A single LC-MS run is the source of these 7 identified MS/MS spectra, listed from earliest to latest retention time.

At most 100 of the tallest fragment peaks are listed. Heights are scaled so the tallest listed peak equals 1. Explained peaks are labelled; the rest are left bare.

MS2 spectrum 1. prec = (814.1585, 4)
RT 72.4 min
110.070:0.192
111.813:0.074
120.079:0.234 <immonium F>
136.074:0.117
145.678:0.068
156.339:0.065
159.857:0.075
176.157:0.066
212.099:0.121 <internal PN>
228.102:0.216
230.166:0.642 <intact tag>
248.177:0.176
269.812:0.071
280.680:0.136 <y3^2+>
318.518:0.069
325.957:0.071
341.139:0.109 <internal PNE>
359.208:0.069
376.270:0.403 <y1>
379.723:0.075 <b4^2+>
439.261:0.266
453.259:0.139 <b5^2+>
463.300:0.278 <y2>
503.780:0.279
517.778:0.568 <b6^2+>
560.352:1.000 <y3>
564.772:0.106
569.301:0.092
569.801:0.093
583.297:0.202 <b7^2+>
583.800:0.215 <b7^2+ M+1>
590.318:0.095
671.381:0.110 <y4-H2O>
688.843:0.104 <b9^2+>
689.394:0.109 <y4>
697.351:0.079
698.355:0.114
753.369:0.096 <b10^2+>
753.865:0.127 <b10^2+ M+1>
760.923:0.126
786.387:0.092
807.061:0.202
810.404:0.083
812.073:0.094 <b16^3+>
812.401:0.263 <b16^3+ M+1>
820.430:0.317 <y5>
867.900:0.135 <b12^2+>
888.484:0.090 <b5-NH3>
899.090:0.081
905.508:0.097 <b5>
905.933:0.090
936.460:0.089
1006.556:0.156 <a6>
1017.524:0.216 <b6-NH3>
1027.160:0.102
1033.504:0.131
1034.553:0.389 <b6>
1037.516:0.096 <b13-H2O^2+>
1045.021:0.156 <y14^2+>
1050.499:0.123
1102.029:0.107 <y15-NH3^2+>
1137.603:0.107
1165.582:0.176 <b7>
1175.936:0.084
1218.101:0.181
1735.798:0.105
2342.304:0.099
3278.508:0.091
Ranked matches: {"(tmt)-LRC(cam)VFEMPNENDK(tmt)LNDMEPSK(tmt)": "99%"}
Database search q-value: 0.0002
Species: Mus musculus

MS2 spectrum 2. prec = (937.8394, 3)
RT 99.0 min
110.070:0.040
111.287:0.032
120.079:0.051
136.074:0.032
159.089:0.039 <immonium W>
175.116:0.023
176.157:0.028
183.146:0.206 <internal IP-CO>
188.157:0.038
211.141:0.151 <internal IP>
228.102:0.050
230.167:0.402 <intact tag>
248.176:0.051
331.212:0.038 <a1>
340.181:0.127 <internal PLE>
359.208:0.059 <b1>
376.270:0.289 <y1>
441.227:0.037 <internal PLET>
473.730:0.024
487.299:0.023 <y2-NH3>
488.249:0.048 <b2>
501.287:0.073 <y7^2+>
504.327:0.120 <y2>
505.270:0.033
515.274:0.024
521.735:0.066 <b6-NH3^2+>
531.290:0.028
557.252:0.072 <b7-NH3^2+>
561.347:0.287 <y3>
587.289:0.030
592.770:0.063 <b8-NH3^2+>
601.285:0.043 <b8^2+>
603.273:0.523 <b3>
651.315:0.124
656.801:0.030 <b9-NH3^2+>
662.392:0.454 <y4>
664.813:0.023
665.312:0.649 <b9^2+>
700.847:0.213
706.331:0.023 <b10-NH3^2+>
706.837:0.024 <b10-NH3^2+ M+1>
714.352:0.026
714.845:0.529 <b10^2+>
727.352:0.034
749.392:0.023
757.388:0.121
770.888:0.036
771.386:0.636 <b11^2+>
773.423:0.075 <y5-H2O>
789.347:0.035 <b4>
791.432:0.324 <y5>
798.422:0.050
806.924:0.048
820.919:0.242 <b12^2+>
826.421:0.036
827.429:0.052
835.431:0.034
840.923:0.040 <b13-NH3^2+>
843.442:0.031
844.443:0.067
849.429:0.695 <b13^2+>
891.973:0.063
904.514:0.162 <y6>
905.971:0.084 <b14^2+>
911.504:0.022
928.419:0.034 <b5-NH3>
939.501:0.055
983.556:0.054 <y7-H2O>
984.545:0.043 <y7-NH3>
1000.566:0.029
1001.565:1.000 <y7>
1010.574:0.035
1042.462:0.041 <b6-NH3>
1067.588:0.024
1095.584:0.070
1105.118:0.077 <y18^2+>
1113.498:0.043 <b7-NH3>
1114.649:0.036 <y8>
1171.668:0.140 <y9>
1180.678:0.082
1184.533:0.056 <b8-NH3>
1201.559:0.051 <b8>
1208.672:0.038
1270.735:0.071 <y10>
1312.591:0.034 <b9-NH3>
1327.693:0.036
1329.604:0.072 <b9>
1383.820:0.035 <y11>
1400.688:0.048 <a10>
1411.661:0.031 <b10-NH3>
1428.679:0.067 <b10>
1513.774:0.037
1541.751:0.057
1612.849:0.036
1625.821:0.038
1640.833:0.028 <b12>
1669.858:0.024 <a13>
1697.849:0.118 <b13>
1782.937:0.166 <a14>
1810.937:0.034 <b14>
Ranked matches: {"(tmt)-EEDWRNAAQVLVGIPLETGQK(tmt)": "99%"}
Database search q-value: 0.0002
Species: Mus musculus

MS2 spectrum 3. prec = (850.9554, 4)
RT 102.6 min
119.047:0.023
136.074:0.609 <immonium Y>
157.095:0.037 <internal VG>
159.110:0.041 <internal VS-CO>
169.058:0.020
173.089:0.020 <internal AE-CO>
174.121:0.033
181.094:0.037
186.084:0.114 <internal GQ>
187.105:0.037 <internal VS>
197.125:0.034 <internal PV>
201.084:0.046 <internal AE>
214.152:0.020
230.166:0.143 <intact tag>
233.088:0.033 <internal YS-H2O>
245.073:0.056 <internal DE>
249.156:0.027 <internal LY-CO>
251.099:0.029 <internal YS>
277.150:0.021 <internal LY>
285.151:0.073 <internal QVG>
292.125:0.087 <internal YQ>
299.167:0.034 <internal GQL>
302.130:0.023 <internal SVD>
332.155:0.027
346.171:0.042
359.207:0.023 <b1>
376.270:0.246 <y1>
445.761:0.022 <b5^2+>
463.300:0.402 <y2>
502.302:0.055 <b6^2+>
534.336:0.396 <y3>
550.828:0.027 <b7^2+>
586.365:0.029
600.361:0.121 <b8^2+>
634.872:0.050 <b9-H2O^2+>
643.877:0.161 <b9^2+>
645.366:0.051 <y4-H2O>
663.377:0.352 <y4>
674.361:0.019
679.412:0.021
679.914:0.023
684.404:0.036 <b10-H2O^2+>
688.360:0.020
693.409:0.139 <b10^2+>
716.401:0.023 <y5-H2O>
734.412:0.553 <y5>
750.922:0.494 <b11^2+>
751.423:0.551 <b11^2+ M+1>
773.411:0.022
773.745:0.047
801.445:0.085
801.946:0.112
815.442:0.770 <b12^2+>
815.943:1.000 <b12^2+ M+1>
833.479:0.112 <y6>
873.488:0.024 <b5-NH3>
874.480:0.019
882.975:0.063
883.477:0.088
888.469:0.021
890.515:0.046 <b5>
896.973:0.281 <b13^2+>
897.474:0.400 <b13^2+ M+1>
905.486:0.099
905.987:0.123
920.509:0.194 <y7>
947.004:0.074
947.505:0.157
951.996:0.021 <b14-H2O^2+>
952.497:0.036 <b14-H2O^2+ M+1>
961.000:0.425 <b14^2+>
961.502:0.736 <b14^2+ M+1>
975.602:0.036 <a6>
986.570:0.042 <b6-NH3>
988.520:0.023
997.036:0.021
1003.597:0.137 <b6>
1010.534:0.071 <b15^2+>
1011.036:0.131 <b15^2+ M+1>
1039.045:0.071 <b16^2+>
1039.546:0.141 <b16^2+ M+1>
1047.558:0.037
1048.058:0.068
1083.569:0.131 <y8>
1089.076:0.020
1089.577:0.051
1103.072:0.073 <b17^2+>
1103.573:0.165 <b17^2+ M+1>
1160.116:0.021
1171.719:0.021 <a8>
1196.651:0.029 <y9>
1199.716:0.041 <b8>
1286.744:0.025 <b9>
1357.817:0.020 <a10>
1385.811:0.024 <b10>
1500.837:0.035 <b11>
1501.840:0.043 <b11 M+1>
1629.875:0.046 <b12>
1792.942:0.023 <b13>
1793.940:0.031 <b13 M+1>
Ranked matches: {"(tmt)-EYRVILPVSVDEYQVGQLYSVAEASK(tmt)": "99%"}
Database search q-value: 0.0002
Species: Mus musculus

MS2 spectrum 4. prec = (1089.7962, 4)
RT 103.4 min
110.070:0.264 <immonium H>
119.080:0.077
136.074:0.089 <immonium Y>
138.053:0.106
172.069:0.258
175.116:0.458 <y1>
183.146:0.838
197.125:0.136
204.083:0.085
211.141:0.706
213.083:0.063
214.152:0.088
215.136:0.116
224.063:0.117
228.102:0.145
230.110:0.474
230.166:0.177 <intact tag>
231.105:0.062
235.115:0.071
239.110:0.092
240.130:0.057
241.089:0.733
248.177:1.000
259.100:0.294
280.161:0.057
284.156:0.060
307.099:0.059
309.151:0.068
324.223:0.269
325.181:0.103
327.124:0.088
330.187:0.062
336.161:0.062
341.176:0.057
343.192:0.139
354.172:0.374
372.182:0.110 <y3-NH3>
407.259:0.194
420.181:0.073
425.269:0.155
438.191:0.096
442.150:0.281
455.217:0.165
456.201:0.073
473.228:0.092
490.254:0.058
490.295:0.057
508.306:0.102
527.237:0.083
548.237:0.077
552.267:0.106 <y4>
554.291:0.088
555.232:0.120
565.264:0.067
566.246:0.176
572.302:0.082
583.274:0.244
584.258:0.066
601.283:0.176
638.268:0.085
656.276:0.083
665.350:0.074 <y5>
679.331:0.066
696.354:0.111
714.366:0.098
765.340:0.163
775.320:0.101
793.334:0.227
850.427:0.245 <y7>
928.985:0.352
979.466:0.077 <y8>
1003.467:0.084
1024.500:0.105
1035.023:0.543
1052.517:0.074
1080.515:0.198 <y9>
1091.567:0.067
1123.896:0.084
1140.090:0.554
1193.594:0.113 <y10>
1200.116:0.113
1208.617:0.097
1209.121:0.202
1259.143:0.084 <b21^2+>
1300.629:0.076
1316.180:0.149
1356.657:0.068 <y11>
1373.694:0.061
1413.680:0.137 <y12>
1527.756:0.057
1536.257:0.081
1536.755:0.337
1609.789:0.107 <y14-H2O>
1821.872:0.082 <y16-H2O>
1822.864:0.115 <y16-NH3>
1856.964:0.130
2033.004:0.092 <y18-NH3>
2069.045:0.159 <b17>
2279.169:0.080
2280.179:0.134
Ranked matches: {"(tmt)-NGSITQIPILTM(ox)PNDDITHPIPDLTGYITEGQIYVDR": "90%"}
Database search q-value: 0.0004
Species: Mus musculus

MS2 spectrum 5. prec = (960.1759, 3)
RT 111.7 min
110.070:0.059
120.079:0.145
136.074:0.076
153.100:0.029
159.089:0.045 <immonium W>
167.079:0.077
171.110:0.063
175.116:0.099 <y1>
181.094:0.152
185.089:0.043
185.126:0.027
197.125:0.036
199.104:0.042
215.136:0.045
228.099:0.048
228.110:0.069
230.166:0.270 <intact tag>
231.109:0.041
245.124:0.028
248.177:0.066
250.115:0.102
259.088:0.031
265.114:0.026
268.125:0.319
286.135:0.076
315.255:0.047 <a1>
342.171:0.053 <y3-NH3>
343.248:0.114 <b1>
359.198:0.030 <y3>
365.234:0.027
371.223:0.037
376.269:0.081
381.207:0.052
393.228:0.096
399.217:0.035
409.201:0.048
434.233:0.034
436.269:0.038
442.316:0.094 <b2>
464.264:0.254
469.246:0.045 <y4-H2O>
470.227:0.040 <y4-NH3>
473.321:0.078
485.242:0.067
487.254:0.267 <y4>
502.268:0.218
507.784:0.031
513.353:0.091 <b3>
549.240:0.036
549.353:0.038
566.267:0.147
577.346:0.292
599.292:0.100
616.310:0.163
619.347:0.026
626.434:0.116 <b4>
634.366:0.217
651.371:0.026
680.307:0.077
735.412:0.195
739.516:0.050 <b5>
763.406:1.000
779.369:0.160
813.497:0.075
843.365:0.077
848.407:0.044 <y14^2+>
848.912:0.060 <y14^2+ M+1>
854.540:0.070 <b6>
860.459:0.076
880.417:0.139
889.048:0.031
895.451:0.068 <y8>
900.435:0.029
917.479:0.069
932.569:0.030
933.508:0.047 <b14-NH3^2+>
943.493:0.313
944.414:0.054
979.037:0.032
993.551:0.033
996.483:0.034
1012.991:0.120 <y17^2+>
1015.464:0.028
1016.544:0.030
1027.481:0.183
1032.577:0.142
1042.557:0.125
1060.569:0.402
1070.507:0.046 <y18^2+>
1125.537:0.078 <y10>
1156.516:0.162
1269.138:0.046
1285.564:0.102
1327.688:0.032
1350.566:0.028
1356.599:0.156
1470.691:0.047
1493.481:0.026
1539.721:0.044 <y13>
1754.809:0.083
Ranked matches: {"(tmt)-LVALLDTLDRWIDETPPVDQPSR": "99%"}
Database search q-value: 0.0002
Species: Mus musculus
Looks chimeric with: (tmt)-YAIGEPTVPSTLAEEFTYNPFM(ox)R, charge 3, m/z 960.13; its peaks: b2 464.264, y4 566.267, b3 577.346, b4 634.366, y5 680.307, b5 763.406, y6 843.365, b6 860.459, y7 944.414, b8 1060.569

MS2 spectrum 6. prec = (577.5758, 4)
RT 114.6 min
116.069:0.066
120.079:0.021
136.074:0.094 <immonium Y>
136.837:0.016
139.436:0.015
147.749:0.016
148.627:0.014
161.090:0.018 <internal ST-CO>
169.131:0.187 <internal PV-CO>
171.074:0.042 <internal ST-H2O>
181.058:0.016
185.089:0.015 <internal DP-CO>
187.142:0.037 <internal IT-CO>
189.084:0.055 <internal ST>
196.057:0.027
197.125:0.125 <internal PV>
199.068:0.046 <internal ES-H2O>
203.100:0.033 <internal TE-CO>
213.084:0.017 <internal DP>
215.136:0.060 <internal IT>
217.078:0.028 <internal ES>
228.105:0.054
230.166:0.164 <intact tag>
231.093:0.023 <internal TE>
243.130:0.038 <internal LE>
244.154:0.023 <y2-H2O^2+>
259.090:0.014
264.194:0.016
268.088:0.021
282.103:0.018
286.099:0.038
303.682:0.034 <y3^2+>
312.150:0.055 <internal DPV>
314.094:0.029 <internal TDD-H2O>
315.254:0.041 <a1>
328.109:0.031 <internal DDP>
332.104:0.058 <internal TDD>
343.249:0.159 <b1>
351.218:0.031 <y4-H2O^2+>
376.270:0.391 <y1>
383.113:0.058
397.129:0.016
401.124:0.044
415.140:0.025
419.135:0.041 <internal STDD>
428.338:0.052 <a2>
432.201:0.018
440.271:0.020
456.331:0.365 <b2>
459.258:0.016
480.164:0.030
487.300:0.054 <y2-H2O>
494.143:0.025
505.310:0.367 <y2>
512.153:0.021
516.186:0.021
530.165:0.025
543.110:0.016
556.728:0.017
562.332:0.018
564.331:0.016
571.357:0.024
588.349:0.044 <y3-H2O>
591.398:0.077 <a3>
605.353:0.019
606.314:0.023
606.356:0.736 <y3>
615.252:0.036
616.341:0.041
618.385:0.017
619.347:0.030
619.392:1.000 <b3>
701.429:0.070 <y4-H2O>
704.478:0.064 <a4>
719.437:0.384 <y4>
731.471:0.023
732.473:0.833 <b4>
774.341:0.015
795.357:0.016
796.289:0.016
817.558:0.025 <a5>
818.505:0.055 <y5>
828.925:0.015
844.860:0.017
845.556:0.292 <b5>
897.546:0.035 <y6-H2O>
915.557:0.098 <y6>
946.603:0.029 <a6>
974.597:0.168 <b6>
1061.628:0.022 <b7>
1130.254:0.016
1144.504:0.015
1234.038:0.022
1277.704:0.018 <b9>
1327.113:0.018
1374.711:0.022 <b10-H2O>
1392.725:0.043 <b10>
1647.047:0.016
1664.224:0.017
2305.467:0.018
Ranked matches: {"(tmt)-LLYLLESTDDPVITEK(tmt)": "99%"}
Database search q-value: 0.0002
Species: Mus musculus

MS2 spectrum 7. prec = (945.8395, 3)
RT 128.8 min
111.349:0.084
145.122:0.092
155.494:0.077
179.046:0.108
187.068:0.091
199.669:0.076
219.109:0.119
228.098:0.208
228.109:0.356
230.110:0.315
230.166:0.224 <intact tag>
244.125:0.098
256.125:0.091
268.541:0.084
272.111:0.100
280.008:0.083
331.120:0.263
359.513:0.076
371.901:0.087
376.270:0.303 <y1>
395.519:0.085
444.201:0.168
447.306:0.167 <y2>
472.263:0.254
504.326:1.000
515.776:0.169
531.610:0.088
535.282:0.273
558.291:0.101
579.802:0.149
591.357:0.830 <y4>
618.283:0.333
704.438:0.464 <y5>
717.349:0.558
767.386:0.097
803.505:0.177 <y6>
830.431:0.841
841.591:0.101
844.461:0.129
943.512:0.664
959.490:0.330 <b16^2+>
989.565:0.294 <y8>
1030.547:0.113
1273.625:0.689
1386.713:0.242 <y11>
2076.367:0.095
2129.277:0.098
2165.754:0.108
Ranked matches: {"(tmt)-LDTFRGVAFVGGFSYADVLGSAK(tmt)": "90%"}
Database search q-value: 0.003
Species: Mus musculus
Looks chimeric with: (tmt)-ESGDVLLSGADIFAELGEVISGAK(tmt), charge 3, m/z 945.85; its peaks: y3 504.326, b4 618.283, b5 717.349, b6 830.431, b7 943.512, b8 1030.547, b11 1273.625

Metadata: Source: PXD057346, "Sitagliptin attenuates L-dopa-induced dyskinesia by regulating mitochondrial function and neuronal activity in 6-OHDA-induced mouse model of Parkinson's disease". The sample derives from Mus musculus. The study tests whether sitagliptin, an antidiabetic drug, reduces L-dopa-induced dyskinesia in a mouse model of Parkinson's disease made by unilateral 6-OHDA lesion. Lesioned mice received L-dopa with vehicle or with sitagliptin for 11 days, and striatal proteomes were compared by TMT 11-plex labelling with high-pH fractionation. The sample: run type: fraction series; material: striatum; mixed conditions: vehicle + L-dopa and sitagliptin + L-dopa; fraction: fraction 07. The proteins had been digested by trypsin. Fragmentation by HCD; spectra measured on Orbitrap Exploris 240.